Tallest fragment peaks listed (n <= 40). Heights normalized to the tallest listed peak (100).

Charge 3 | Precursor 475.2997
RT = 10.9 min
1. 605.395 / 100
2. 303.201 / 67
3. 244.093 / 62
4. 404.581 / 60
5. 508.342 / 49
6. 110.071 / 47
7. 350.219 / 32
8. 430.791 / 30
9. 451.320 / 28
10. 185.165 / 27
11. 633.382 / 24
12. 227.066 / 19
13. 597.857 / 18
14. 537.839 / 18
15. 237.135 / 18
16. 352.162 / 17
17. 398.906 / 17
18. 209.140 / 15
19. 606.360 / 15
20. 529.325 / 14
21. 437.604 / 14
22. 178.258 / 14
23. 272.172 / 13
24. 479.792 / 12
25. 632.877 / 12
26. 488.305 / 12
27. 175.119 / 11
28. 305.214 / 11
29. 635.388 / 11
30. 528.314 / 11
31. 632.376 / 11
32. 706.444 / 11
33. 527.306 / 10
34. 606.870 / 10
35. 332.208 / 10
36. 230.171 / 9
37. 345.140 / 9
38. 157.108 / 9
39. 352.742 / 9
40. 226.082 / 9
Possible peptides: {"LVHVDK(tmtpro)RPR": "very high"}
Mods: a TMTpro tag on K6
Molecular formula: C57[13C]7H111N19[15N]2O15
Precursor error: +2.0 ppm
Intensity explained: 40%
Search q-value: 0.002
Source protein: Titin (Ttn, A2ASS6)
Taxon: Mus musculus
Precursor neutral mass: 1422.877 Da
Ions assigned: imm(H) (110.071), y1-H2O+ (157.108), y1+ (175.119), a2+ (185.165), y2+ (272.172), tag ion (305.214), b3-H2O+ (332.208), b3+ (350.219), internal HVD (352.162), y7+++ (404.581), y4++ (430.791), y8+++ (437.604), y5-NH3++ (479.792), y5++ (488.305), y6-NH3++ (529.325), y6++ (537.839), y7-NH3++ (597.857)

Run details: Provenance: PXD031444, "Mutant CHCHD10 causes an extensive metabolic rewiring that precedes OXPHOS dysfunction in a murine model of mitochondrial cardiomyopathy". Taxonomy: Mus musculus. Conditions of this sample: material: heart. Peptides were produced with trypsin as the protease. Run on Orbitrap Fusion Lumos, fragmented with HCD.